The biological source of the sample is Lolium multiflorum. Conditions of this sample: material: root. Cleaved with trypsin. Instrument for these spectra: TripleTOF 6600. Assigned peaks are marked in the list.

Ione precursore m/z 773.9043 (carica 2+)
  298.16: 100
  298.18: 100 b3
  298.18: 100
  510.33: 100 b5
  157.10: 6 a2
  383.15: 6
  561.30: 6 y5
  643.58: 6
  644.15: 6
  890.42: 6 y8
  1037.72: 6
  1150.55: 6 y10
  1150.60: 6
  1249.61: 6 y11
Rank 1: SPLVIFDDVADIDK (90%)
Modified residues: none | Molecular formula: C70H111N15O24 | Calculated monoisotopic mass: 1545.7926 Da | Error: +0.9 ppm | Matched intensity: 50% | Cleavages seen: 5 of 13 | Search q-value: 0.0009 | Neutral mass: 1545.794 Da | Stretches of unproven order: S1-L3, D7-V9, A10-K14